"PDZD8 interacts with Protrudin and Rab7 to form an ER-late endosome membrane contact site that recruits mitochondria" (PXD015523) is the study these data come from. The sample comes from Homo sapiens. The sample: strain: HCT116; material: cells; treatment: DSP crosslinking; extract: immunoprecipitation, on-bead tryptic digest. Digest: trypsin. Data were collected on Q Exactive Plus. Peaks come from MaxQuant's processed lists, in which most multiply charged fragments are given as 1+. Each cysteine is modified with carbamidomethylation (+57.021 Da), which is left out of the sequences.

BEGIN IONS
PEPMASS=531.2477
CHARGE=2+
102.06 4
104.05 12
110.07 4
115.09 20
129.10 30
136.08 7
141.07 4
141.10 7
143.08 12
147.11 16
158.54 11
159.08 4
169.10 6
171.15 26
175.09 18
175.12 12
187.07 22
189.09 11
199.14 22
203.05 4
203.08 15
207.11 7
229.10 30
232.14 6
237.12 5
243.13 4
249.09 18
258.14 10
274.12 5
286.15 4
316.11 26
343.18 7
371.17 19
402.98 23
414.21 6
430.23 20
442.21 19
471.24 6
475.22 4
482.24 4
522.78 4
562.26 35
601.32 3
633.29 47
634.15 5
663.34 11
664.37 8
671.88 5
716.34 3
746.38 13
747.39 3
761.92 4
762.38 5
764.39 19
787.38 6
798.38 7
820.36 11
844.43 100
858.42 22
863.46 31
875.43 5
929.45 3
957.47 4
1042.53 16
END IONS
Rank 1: ADELASQDGR
Assignment confidence: 0.99
Theoretical neutral mass: 1060.4785 Da
Intensity explained: 21%
Backbone bonds with an ion: 7 of 9
Protein match: Serine/threonine-protein phosphatase 2A 56 kDa regulatory subunit gamma isoform (PPP2R5C, Q13362)
Taxon: Homo sapiens
Precursor neutral mass: 1060.481 Da
Fragment assignments:
102.06 → E immonium
159.08 → a2
175.12 → y1
187.07 → b2
232.14 → y2
316.11 → b3
475.22 → y4
562.26 → y5
633.29 → y6
746.38 → y7
875.43 → y8